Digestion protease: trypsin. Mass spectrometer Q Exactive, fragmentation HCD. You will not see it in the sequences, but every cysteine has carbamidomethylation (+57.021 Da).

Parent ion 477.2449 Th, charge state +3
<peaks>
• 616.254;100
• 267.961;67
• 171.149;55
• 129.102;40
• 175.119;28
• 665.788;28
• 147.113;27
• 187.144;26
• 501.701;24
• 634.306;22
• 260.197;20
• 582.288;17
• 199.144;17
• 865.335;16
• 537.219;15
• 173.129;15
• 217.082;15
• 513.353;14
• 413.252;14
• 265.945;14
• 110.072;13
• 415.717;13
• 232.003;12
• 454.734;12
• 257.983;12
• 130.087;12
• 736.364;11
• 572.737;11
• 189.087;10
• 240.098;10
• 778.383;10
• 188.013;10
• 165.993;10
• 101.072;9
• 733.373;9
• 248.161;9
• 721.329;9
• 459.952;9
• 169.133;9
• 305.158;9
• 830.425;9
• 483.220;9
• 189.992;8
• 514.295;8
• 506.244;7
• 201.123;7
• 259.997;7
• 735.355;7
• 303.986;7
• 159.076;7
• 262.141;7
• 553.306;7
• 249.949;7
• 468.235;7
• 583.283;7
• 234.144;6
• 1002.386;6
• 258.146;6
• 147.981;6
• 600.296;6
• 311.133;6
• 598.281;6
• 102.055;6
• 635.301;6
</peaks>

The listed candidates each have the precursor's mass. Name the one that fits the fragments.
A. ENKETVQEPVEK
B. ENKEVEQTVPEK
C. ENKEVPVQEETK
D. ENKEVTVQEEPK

C
Matches (b and y ions) = 1 for A, 4 for B, 8 for C and 4 for D.

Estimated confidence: almost certain, 99%
Fragment matches: imm(Q) 101.072; a1 102.055; y1-H2O 129.102; y1-NH3 130.087; y1 147.113; y2 248.161; y7 2+ 415.717; b4-H2O 483.220; y4 506.244; b5-H2O 582.288; b5 600.296; y5 634.306; y6 733.373; y7 830.425